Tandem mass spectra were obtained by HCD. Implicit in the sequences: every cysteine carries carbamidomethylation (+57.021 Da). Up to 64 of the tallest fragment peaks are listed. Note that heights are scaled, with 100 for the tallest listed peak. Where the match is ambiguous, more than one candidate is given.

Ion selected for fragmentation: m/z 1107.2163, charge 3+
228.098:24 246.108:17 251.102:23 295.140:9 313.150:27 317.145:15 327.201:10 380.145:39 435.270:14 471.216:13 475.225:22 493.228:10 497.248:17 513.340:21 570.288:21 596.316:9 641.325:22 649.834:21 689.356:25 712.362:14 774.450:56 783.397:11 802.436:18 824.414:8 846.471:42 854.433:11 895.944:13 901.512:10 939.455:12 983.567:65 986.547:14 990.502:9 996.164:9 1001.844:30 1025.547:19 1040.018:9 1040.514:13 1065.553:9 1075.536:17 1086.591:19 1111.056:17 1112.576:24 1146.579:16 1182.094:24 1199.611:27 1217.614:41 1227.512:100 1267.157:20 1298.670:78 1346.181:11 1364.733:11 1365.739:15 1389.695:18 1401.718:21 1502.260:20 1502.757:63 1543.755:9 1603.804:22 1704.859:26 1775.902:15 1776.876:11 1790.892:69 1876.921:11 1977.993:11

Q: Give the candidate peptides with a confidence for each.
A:
1) STGAPQSSAVAAAAATTTATTTTTSSGGHPLEFLR (0.99)

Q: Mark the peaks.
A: 435.270 = y3, 774.450 = y6, 1025.547 = y9, 1112.576 = y10, 1199.611 = y11, 1401.718 = y13, 1502.757 = y14, 1603.804 = y15, 1704.859 = y16, 1775.902 = y17, 1876.921 = y18, 1977.993 = y19, 1040.018 = y20^2, 1075.536 = y21^2, 1111.056 = y22^2, 1146.579 = y23^2, 1182.094 = y24^2, 1217.614 = y25^2, 1267.157 = y26^2, 1346.181 = y28^2, 1389.695 = y29^2, 1502.260 = y31^2, 246.108 = b3, 317.145 = b4, 228.098 = b3-18, 939.455 = b11-18, 295.140 = internal PQS-18, 313.150 = internal PQS, 471.216 = internal PQSSA, 570.288 = internal PQSSAV, 1040.514 = y20^2 isotope

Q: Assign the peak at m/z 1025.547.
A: Ion: y9. m/z: 1025.547. Corresponds to the last 9 residues (GGHPLEFLR), charge 1+.

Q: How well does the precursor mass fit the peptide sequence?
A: Calculation gives m/z 1107.2182, hence an error of -1.7 ppm.

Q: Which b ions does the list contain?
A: b3 and b4.